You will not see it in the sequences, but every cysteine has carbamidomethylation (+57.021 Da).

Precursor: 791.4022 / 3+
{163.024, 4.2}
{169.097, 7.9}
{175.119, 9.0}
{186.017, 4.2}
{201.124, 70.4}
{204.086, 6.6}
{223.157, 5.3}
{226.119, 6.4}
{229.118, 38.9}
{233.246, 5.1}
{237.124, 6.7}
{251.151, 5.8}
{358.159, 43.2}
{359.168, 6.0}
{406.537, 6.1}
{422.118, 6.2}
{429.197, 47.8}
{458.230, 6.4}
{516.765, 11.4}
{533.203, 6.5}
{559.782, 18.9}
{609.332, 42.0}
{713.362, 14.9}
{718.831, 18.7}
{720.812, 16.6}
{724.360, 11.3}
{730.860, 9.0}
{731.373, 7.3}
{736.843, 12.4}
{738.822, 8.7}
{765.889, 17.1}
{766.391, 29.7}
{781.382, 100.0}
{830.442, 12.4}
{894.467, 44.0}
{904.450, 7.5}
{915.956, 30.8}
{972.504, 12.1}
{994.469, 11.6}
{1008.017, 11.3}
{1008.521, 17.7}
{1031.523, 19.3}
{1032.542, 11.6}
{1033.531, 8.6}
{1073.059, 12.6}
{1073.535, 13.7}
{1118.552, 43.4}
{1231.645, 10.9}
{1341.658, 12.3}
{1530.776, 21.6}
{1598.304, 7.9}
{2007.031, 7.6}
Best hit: DIEALGDKPAMISHIGDISYAR
Match confidence: 0.99
Chemical formula: C103H166N28O34S
Monoisotopic mass: 2371.1842 Da
Bond coverage: 13 of 21
Neutral mass: 2371.185 Da
Residues the ladder does not order: D1-I2, G6-K8, P9-M11, I18-A21
Peak assignments: 175.119 [y1 +R], 609.332 [y5], 724.360 [y6 +D], 781.382 [y7 +G], 894.467 [y8 +I], 1031.523 [y9 +H], 1118.552 [y10 +S], 559.782 [y10^2+], 1231.645 [y11 +I], 1530.776 [y14 +PAM], 765.889 [y14^2+], 915.956 [y17^2+ +GDK], 972.504 [y18^2+ +L], 1008.017 [y19^2+ +A], 229.118 [b2 +DI], 358.159 [b3 +E], 429.197 [b4 +A], 1341.658 [b13], 730.860 [b14-H2O^2+], 201.124 [a2], 169.097 [int PA], 223.157 [int HI-CO], 251.151 [int HI], 766.391 [y14^2+ iso1], 1008.521 [y19^2+ iso1]

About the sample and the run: Experimental condition: organism: Arabidopsis thaliana; strain: Columbia; material: native 2D gel piece of submerged culture medium; genotype: wild type; medium: B5 liquid medium with 1% sucrose; extract: in-gel Lys-C/trypsin digest. Proteins were cut into peptides with trypsin. Mass spectrometer: Q Exactive. Fragmentation method: HCD.